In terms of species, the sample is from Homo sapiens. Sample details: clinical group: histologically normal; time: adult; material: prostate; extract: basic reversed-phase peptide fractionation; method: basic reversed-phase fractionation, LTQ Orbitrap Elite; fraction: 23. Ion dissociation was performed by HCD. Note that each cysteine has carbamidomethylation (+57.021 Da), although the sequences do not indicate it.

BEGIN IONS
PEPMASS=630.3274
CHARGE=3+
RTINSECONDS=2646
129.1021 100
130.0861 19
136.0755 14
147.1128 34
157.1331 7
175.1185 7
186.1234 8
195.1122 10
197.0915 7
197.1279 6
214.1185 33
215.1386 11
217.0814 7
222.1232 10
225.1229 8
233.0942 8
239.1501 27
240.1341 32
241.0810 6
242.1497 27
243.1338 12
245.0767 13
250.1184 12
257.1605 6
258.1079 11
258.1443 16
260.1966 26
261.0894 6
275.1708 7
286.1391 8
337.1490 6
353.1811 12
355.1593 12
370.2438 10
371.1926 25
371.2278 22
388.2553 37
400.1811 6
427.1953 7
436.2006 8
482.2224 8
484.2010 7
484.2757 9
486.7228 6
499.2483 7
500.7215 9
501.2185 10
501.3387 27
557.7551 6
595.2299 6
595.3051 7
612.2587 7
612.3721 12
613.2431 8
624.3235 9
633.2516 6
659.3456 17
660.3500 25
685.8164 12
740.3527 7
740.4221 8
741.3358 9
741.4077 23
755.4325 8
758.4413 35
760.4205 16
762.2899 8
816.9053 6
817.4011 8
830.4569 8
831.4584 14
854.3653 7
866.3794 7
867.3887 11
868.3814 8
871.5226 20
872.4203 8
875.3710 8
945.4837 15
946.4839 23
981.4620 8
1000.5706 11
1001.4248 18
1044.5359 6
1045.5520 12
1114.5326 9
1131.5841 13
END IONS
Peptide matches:
* QKDEEKMEIQEIQLK (99%)
Matched intensity: 54%
Cleavages seen: 8 of 14
Protein's organism: Homo sapiens
Fragment ions:
y1-H2O: 129.1021
y1-NH3: 130.0861
y1: 147.1128
b2-H2O: 239.1501
b2-NH3: 240.1341
b2: 257.1605
y2: 260.1966
internal EIQ-H2O: 353.1811
b3-NH3: 355.1593
y3-H2O: 370.2438
internal EIQ: 371.1926
y3-NH3: 371.2278
y3: 388.2553
b7-H2O++: 436.2006
b4-NH3: 484.2010
internal IQEI: 484.2757
internal QEIQ: 499.2483
b8-H2O++: 500.7215
b8-NH3++: 501.2185
y4: 501.3387
b9-NH3++: 557.7551
b5-H2O: 612.2587
y5-H2O: 612.3721
b5-NH3: 613.2431
precursor-H2O+++: 624.3235
b11-H2O++: 685.8164
b6-H2O: 740.3527
y6-H2O: 740.4221
b6-NH3: 741.3358
y6-NH3: 741.4077
y6: 758.4413
y13++: 816.9053
y13++ isotope: 817.4011
y7: 871.5226
y8: 1000.5706
b8-NH3: 1001.4248